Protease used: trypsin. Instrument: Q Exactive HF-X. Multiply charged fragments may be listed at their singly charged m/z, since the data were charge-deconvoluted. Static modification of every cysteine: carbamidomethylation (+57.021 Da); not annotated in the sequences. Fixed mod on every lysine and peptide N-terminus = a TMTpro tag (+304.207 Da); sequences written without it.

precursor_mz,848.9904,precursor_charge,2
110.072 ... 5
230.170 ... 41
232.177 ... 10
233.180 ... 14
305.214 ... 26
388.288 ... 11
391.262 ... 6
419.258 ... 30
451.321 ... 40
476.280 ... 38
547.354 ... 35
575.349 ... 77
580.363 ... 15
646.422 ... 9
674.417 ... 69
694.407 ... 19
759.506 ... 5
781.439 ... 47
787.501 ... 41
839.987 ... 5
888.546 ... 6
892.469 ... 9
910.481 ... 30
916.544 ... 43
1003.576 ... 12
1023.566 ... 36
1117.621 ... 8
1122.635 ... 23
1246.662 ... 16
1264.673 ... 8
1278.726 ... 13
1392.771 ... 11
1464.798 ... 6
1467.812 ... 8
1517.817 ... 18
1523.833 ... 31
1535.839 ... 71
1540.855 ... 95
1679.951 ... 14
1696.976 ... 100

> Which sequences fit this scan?
NGVVLESNEK
Confidence: high

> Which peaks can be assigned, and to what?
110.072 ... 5 [none]
230.170 ... 41 [none]
232.177 ... 10 [none]
233.180 ... 14 [none]
305.214 ... 26 [whole tag]
388.288 ... 11 [none]
391.262 ... 6 [a1]
419.258 ... 30 [b1]
451.321 ... 40 [y1]
476.280 ... 38 [b2]
547.354 ... 35 [a3]
575.349 ... 77 [b3]
580.363 ... 15 [y2]
646.422 ... 9 [a4]
674.417 ... 69 [b4]
694.407 ... 19 [y3]
759.506 ... 5 [a5]
781.439 ... 47 [y4]
787.501 ... 41 [b5]
839.987 ... 5 [prec-H2O++]
888.546 ... 6 [a6]
892.469 ... 9 [y5-H2O]
910.481 ... 30 [y5]
916.544 ... 43 [b6]
1003.576 ... 12 [b7]
1023.566 ... 36 [y6]
1117.621 ... 8 [b8]
1122.635 ... 23 [y7]
1246.662 ... 16 [b9]
1264.673 ... 8 [none]
1278.726 ... 13 [y9]
1392.771 ... 11 [none]
1464.798 ... 6 [none]
1467.812 ... 8 [none]
1517.817 ... 18 [none]
1523.833 ... 31 [none]
1535.839 ... 71 [none]
1540.855 ... 95 [none]
1679.951 ... 14 [none]
1696.976 ... 100 [prec]

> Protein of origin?
Titin (TTN, Q8WZ42), residues 2743 to 2752.